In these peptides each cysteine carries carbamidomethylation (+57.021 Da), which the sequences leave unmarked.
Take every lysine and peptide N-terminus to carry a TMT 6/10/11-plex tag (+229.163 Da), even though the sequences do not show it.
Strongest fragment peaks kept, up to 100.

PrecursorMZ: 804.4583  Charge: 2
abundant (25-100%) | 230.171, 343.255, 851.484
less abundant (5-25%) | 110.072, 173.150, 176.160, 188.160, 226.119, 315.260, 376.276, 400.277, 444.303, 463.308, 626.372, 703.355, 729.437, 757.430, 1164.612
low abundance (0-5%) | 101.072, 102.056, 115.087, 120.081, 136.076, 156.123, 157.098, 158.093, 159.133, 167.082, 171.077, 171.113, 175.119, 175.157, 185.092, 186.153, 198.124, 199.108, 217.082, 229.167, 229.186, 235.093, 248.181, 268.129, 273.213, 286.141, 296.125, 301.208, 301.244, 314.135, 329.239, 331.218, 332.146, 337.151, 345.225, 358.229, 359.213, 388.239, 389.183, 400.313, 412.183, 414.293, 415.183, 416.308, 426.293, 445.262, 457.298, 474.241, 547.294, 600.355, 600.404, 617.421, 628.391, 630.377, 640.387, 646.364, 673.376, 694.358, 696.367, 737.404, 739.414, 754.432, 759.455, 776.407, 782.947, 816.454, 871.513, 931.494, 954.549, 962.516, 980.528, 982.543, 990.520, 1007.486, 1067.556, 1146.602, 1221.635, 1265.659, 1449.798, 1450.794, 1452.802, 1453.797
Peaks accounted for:
ion	m/z
y1 +K	376.276
y2 +S	463.308
y3 +Y	626.372
y4 +Q	754.432
y5 +P	851.484
y6 +E	980.528
y7 +S	1067.556
y8 +P	1164.612
y9 +T	1265.659
b1 +I	343.255
b2 +T	444.303
b4 +PS	628.391
b5 +E	757.430
b7 +PQ	982.543
y4-NH3	737.404
y6-H2O	962.516
y8-H2O	1146.602
b2-H2O	426.293
b5-H2O	739.414
a1	315.260
a2	416.308
a5	729.437
a7	954.549
int TPS-H2O	268.129
int TPS	286.141
int PSE-H2O	296.125
int PSE	314.135
int PQY	389.183
int TPSE	415.183
Imm-Q	101.072
Imm-E	102.056
Imm-Y	136.076
cleaved tag	230.171
Best match: ITPSEPQYSK (0.99)
Modified residues: only the fixed ones; Calculated monoisotopic mass: 1606.8972 Da; Mass error: +3.0 ppm; Explained intensity: 64%; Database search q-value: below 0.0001; Protein match: Obscurin (Obscn, A2AAJ9); Protein's organism: Mus musculus

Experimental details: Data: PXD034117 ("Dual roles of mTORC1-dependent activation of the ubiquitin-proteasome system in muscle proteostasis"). Sample source (organism): Mus musculus. The sample: material: skeletal muscle. Peptides were generated by digestion with trypsin. The peptides were measured on Q Exactive HF.